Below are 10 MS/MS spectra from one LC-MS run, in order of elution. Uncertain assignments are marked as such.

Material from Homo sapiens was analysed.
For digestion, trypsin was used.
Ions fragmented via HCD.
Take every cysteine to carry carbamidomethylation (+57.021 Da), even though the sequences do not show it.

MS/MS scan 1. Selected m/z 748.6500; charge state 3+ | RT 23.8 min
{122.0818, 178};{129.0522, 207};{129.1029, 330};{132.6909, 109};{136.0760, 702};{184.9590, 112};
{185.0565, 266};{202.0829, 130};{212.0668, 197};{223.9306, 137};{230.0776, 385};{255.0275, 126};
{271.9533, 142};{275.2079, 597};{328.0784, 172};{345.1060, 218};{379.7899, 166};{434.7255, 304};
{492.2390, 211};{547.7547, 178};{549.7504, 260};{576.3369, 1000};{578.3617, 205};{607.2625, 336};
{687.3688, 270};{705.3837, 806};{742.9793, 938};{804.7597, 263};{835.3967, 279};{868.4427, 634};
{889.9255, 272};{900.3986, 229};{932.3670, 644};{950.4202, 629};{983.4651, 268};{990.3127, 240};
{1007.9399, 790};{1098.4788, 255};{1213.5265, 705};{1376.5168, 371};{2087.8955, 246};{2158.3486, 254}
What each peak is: 275.2079 is y(2), 576.3369 is y(5), 705.3837 is y(6), 868.4427 is y(7), 434.7255 is y(7)²⁺, 983.4651 is y(8), 492.2390 is y(8)²⁺, 1098.4788 is y(9), 549.7504 is y(9)²⁺, 1213.5265 is y(10), 607.2625 is y(10)²⁺, 835.3967 is y(14)²⁺, 950.4202 is y(16)²⁺, 1007.9399 is y(17)²⁺, 230.0776 is b(2), 345.1060 is b(3), 932.3670 is b(8), 1376.5168 is b(12), 129.1029 is y(1)-H2O, 687.3688 is y(6)-H2O, 212.0668 is b(2)-H2O, 328.0784 is b(3)-NH3, 202.0829 is a(2), 742.9793 is precursor-NH3³⁺, 136.0760 is imm Y
Possible sequences:
* DNDTENKDVDDDYETAEKK - 0.99
Modified residues: none; Neutral mass: 2242.928 Da

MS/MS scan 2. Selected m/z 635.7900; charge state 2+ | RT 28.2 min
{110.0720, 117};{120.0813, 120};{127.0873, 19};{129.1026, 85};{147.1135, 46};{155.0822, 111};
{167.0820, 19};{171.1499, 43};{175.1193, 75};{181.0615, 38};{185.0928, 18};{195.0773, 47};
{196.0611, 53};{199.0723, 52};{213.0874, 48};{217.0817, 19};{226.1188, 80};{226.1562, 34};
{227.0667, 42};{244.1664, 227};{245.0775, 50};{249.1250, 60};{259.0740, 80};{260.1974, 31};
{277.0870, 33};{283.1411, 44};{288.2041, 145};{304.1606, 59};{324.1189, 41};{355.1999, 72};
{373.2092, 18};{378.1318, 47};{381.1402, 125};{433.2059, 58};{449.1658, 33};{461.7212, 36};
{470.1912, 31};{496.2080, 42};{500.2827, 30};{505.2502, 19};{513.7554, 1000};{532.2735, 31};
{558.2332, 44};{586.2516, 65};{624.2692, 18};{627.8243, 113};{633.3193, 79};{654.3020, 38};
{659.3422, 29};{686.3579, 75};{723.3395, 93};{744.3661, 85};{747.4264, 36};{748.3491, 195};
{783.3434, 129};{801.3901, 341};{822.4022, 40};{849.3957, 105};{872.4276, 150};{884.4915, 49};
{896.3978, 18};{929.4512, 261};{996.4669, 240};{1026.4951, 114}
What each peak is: 147.1135 is y(1), 244.1664 is y(2), 373.2092 is y(3), 744.3661 is y(6), 801.3901 is y(7), 872.4276 is y(8), 929.4512 is y(9), 1026.4951 is y(10), 513.7554 is y(10)²⁺, 245.0775 is b(2), 470.1912 is b(5), 129.1026 is y(1)-H2O, 226.1562 is y(2)-H2O, 355.1999 is y(3)-H2O, 227.0667 is b(2)-H2O, 324.1189 is b(3)-H2O, 381.1402 is b(4)-H2O, 217.0817 is a(2), 127.0873 is int PG-CO, 155.0822 is int PG, 185.0928 is int DP-CO, 213.0874 is int DP, 226.1188 is int PGA, 283.1411 is int PGAG
Possible sequences:
* EDPGAGGWQEPK - 0.99
Modified residues: none; Neutral mass: 1269.565 Da

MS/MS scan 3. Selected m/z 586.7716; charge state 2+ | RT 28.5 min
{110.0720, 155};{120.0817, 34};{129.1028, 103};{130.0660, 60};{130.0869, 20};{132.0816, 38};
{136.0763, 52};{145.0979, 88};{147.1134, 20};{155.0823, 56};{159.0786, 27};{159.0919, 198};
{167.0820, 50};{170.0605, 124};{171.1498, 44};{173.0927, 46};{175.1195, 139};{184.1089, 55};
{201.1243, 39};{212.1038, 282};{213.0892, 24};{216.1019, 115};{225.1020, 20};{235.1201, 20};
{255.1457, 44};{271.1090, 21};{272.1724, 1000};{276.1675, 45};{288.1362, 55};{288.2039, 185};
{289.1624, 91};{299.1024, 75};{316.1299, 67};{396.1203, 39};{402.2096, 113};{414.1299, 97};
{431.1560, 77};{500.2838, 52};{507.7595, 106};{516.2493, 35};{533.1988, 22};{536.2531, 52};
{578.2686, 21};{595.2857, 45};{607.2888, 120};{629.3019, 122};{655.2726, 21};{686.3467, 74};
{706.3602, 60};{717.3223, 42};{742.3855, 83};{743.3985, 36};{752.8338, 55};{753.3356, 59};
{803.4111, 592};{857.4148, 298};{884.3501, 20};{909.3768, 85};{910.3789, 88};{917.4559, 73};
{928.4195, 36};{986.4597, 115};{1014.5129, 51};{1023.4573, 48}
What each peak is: 175.1195 is y(1), 272.1724 is y(2), 629.3019 is y(5), 742.3855 is y(6), 857.4148 is y(7), 986.4597 is y(8), 316.1299 is b(2), 431.1560 is b(3), 255.1457 is y(2)-NH3, 299.1024 is b(2)-NH3, 414.1299 is b(3)-NH3, 655.2726 is b(5)-NH3, 884.3501 is b(7)-NH3, 288.1362 is a(2), 159.0919 is imm W
Possible sequences:
* WQ[+0.9840]DIQNDPR - 0.99
Modified residues: deamidation on Q2; Neutral mass: 1171.529 Da

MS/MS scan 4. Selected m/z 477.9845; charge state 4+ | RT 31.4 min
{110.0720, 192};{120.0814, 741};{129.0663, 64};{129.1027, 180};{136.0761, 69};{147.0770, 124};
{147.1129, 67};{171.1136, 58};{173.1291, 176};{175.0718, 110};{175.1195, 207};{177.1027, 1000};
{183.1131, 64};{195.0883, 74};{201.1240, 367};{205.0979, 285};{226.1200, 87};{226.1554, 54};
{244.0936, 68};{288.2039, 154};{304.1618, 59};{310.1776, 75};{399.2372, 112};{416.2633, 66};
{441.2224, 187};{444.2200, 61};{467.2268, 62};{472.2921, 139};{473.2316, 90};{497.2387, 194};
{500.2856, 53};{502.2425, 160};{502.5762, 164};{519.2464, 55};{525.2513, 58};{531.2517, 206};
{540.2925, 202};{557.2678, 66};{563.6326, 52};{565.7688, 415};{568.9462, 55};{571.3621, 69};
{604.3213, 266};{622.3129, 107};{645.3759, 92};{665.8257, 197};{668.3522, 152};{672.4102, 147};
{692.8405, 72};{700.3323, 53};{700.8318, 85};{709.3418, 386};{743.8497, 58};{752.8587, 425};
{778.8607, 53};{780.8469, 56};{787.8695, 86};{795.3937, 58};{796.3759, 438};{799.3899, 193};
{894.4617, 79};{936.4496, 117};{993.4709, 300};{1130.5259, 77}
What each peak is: 175.1195 is y(1), 304.1618 is y(2), 441.2224 is y(3), 540.2925 is y(4), 668.3522 is y(5), 799.3899 is y(6), 936.4496 is y(7), 993.4709 is y(8), 497.2387 is y(8)²⁺, 1130.5259 is y(9), 565.7688 is y(9)²⁺, 622.3129 is y(10)²⁺, 665.8257 is y(11)²⁺, 444.2200 is y(11)³⁺, 709.3418 is y(12)²⁺, 473.2316 is y(12)³⁺, 752.8587 is y(13)²⁺, 502.2425 is y(13)³⁺, 796.3759 is y(14)²⁺, 531.2517 is y(14)³⁺, 568.9462 is y(15)³⁺, 205.0979 is b(2), 700.3323 is y(12)-H2O²⁺, 700.8318 is y(12)-NH3²⁺, 743.8497 is y(13)-H2O²⁺, 787.8695 is y(14)-NH3²⁺, 177.1027 is a(2), 147.0770 is int SS-CO, 173.1291 is int LS-CO, 175.0718 is int SS, 183.1131 is int LS-H2O, 195.0883 is int HG, 201.1240 is int LS, 110.0720 is imm H, 120.0814 is imm F, 502.5762 is y(13)³⁺ M+1
Possible sequences:
* GFLSSSSLHGHMQVHER - 0.99
Modified residues: none; Neutral mass: 1907.909 Da

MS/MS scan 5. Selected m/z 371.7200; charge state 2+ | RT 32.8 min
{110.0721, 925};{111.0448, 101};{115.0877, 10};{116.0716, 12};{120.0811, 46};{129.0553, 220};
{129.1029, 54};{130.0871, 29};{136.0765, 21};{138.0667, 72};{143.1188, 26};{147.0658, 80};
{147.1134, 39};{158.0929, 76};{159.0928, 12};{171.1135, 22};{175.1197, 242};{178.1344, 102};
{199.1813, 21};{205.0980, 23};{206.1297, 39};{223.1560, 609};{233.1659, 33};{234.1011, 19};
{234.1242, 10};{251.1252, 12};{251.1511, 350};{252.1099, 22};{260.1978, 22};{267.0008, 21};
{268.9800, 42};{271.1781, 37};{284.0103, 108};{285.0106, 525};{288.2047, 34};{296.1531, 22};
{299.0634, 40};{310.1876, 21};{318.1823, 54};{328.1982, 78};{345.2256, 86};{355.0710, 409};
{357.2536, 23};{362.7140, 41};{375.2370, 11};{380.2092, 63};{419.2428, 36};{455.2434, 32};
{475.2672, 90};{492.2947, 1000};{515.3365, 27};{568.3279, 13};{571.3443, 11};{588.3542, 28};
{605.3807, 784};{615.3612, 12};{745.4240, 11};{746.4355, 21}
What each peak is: 175.1197 is y(1), 288.2047 is y(2), 345.2256 is y(3), 492.2947 is y(4), 605.3807 is y(5), 251.1511 is b(2), 455.2434 is b(4), 568.3279 is b(5), 158.0929 is y(1)-NH3, 271.1781 is y(2)-NH3, 328.1982 is y(3)-NH3, 475.2672 is y(4)-NH3, 588.3542 is y(5)-NH3, 380.2092 is b(3)-H2O, 223.1560 is a(2), 362.7140 is precursor-H2O²⁺, 143.1188 is int GL-CO, 171.1135 is int GL, 205.0980 is int FG, 318.1823 is int LFG, 110.0721 is imm H, 120.0811 is imm F
Possible sequences:
* HLFGLR - 0.70
* HIFGLR - 0.20
Neutral mass: 741.425 Da

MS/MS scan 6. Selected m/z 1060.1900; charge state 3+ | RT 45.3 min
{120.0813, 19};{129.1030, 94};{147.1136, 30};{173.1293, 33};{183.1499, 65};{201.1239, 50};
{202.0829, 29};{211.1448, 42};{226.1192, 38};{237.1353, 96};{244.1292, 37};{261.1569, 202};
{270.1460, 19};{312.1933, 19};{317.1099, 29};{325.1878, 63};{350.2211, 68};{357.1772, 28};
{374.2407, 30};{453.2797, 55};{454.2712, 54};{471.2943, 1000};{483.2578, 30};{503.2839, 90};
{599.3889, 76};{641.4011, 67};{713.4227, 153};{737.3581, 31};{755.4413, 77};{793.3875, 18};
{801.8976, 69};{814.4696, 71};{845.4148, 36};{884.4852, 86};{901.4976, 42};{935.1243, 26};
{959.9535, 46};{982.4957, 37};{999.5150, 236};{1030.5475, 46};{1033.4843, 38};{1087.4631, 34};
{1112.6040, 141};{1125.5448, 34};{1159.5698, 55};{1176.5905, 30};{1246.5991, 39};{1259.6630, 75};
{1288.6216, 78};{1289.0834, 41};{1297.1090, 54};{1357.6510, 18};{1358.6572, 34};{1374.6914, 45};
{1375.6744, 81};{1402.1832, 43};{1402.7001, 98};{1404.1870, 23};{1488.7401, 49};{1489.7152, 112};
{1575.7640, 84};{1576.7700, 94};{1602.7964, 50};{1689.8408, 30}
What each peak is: 147.1136 is y(1), 261.1569 is y(2), 374.2407 is y(3), 471.2943 is y(4), 641.4011 is y(6), 755.4413 is y(7), 884.4852 is y(8), 999.5150 is y(9), 1112.6040 is y(10), 1259.6630 is y(11), 1374.6914 is y(12), 1488.7401 is y(13), 1575.7640 is y(14), 503.2839 is b(5), 713.4227 is b(7), 814.4696 is b(8), 901.4976 is b(9), 1030.5475 is b(10), 1288.6216 is b(12), 1375.6744 is b(13), 1489.7152 is b(14), 1602.7964 is b(15), 801.8976 is b(15)²⁺, 1689.8408 is b(16), 845.4148 is b(16)²⁺, 959.9535 is b(18)²⁺, 1033.4843 is b(19)²⁺, 129.1030 is y(1)-H2O, 244.1292 is y(2)-NH3, 454.2712 is y(4)-NH3, 982.4957 is y(9)-NH3, 211.1448 is b(2)-NH3, 312.1933 is b(3)-NH3, 1357.6510 is b(13)-H2O, 793.3875 is b(15)-NH3²⁺, 1289.0834 is b(24)-NH3²⁺, 173.1293 is int VT-CO, 201.1239 is int VT, 202.0829 is int SN, 317.1099 is int SND, 325.1878 is int PIN, 120.0813 is imm F, 1358.6572 is b(13)-H2O M+1, 1576.7700 is y(14) M+1
Possible sequences:
* KVTSSPITSEEESNLSNDFIDENGLPINK at M+1 - 0.90
Modified residues: none; Neutral mass: 3177.548 Da (M+1 peak)

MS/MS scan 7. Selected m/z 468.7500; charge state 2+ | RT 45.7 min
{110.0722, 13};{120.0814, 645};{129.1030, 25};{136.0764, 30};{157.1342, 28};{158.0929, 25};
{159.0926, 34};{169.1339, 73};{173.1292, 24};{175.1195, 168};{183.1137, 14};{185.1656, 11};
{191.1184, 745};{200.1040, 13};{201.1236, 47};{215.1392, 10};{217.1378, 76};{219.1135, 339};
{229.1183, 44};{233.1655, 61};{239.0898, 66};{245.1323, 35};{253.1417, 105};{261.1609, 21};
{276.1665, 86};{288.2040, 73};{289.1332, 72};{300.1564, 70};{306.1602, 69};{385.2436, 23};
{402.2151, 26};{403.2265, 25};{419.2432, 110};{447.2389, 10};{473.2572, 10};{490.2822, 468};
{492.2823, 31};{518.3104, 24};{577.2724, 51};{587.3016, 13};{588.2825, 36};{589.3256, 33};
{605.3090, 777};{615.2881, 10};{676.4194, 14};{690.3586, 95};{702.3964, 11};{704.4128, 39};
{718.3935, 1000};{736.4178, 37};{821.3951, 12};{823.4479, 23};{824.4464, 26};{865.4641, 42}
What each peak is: 175.1195 is y(1), 306.1602 is y(2), 419.2432 is y(3), 490.2822 is y(4), 605.3090 is y(5), 718.3935 is y(6), 865.4641 is y(7), 219.1135 is b(2), 158.0929 is y(1)-NH3, 289.1332 is y(2)-NH3, 402.2151 is y(3)-NH3, 473.2572 is y(4)-NH3, 588.2825 is y(5)-NH3, 191.1184 is a(2), 201.1236 is int LN[+0.9840]-CO, 217.1378 is int IM-CO, 229.1183 is int LN[+0.9840], 233.1655 is int FL-CO, 245.1323 is int IM, 261.1609 is int FL, 300.1564 is int LN[+0.9840]A, 120.0814 is imm F
Possible sequences:
* AFLN[+0.9840]AIMR - 0.90
Modified residues: deamidation on N4; Neutral mass: 935.485 Da

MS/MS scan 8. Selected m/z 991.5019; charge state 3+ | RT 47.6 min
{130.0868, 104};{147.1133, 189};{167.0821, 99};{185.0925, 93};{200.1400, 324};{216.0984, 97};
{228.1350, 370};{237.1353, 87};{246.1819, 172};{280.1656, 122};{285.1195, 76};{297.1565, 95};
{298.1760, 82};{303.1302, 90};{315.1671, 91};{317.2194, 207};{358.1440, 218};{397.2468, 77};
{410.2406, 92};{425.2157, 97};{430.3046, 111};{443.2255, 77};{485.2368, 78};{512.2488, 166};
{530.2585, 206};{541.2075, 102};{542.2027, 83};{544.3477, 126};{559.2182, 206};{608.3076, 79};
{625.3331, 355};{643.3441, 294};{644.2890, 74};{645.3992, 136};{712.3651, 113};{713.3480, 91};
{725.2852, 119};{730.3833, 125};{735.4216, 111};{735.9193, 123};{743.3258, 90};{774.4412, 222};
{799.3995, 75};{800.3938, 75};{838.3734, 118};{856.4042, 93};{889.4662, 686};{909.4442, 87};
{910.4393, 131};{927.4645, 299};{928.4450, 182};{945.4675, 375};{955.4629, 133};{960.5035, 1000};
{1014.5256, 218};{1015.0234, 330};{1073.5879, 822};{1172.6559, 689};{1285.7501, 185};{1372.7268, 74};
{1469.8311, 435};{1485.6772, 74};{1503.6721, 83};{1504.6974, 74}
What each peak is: 147.1133 is y(1), 246.1819 is y(2), 317.2194 is y(3), 430.3046 is y(4), 544.3477 is y(5), 645.3992 is y(6), 774.4412 is y(7), 889.4662 is y(8), 960.5035 is y(9), 1073.5879 is y(10), 1172.6559 is y(11), 1285.7501 is y(12), 1469.8311 is y(14), 735.4216 is y(14)²⁺, 1014.5256 is y(19)²⁺, 228.1350 is b(2), 315.1671 is b(3), 443.2255 is b(4), 530.2585 is b(5), 643.3441 is b(6), 730.3833 is b(7), 945.4675 is b(9), 1503.6721 is b(14), 130.0868 is y(1)-NH3, 297.1565 is b(3)-H2O, 425.2157 is b(4)-H2O, 512.2488 is b(5)-H2O, 625.3331 is b(6)-H2O, 712.3651 is b(7)-H2O, 713.3480 is b(7)-NH3, 799.3995 is b(8)-H2O, 927.4645 is b(9)-H2O, 928.4450 is b(9)-NH3, 1485.6772 is b(14)-H2O, 200.1400 is a(2), 167.0821 is int PS-H2O, 185.0925 is int PS, 216.0984 is int SQ, 280.1656 is int PSI-H2O, 285.1195 is int SQS-H2O, 298.1760 is int PSI, 303.1302 is int SQS, 358.1440 is int PME, 397.2468 is int PSIV, 559.2182 is int PMESN, 735.9193 is y(14)²⁺ M+1, 1015.0234 is y(19)²⁺ M+1
Possible sequences:
* NISQSISSQPMESNPSIVLADETNLAVK - 0.99
Modified residues: none; Neutral mass: 2971.484 Da

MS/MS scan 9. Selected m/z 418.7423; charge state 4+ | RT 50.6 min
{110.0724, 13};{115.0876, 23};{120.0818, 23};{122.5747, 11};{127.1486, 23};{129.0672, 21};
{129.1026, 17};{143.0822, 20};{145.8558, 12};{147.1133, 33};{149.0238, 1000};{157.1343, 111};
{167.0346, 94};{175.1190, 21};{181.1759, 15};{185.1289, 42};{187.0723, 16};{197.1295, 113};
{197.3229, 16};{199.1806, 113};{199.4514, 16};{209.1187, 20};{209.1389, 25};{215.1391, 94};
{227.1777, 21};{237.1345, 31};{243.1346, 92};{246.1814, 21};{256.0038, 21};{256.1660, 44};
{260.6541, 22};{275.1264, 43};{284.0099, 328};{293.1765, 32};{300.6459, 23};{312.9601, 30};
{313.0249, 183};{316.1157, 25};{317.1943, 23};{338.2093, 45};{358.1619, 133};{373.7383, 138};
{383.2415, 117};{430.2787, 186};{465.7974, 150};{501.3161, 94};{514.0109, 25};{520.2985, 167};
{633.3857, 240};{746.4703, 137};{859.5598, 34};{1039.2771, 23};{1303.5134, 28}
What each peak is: 147.1133 is y(1), 246.1814 is y(2), 383.2415 is y(3), 520.2985 is y(4), 260.6541 is y(4)²⁺, 633.3857 is y(5), 317.1943 is y(5)²⁺, 746.4703 is y(6), 373.7383 is y(6)²⁺, 859.5598 is y(7), 430.2787 is y(7)²⁺, 465.7974 is y(8)²⁺, 501.3161 is y(9)²⁺, 243.1346 is b(2), 129.1026 is y(1)-H2O, 338.2093 is b(3)-H2O, 215.1391 is a(2), 256.1660 is int AAL, 316.1157 is int EDA, 358.1619 is int LED, 110.0724 is imm H
Possible sequences:
* Q[+0.9840]ILEDAAALIIHHVK - 0.99
Modified residues: deamidation on Q1; Neutral mass: 1670.940 Da

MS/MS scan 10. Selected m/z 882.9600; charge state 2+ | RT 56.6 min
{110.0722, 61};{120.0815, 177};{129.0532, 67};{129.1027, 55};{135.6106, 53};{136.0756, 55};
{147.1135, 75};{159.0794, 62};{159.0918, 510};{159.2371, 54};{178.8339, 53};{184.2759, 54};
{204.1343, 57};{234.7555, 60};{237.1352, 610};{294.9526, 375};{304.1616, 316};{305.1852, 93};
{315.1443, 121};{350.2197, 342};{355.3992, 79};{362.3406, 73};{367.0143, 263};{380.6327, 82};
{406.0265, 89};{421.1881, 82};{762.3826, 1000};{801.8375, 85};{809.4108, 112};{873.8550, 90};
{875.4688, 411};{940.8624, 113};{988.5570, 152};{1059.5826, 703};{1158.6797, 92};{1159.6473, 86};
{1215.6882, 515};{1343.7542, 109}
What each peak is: 304.1616 is y(2), 762.3826 is y(6), 875.4688 is y(7), 988.5570 is y(8), 1059.5826 is y(9), 1158.6797 is y(10), 1215.6882 is y(11), 1343.7542 is y(12), 421.1881 is b(3), 120.0815 is imm F, 136.0756 is imm Y, 159.0918 is imm W
Possible sequences:
* YAWQGVALLPFVDER at M+1 - 0.90
Modified residues: none; Neutral mass: 1763.905 Da (M+1 peak)